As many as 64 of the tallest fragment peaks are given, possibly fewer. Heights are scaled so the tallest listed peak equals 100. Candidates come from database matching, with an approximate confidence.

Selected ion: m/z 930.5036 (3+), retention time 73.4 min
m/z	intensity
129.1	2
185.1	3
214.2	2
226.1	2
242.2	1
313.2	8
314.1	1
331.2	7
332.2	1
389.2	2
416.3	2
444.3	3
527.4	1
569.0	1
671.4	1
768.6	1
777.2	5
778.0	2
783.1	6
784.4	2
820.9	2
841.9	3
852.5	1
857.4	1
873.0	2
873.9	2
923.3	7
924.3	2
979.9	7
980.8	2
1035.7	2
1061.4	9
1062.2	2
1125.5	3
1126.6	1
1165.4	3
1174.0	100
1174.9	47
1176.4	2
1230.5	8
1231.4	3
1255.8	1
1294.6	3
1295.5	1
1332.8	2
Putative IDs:
- TTQIPQYLYEGGISRQGIIAVTQPR [90%]
Calculated monoisotopic mass: 2788.4872 Da; Precursor mass error: +0.6 ppm; Matched intensity: 60%; Bond coverage: 7 of 24; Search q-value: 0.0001; Protein: ATP-dependent RNA helicase DHX33 (DHX33, Q9H6R0); Residues: 104-128; Species: Homo sapiens; Precursor neutral mass: 2788.489 Da; Stretches of unproven order: T1-Q3, E10-R25
Peak annotations:
129.1	2	?
185.1	3	b2-H2O
214.2	2	?
226.1	2	?
242.2	1	?
313.2	8	b3-H2O
314.1	1	?
331.2	7	b3
332.2	1	?
389.2	2	?
416.3	2	?
444.3	3	b4
527.4	1	?
569.0	1	?
671.4	1	?
768.6	1	?
777.2	5	?
778.0	2	?
783.1	6	y21+++
784.4	2	?
820.9	2	?
841.9	3	y16++
852.5	1	?
857.4	1	?
873.0	2	?
873.9	2	?
923.3	7	y17++
924.3	2	?
979.9	7	y18++
980.8	2	?
1035.7	2	?
1061.4	9	y19++
1062.2	2	?
1125.5	3	y20++
1126.6	1	?
1165.4	3	?
1174.0	100	y21++
1174.9	47	?
1176.4	2	?
1230.5	8	y22++
1231.4	3	?
1255.8	1	?
1294.6	3	?
1295.5	1	?
1332.8	2	?

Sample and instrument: Taxon: Homo sapiens. Recorded for this sample: strain: HEK293T; material: cells; extract: GFP-Trap immunoprecipitate, on-bead tryptic digest. Peptides were produced with trypsin as the protease. Acquisition details: instrument Orbitrap Fusion, fragmentation HCD. The fragment scans are low resolution (about ±0.5 m/z).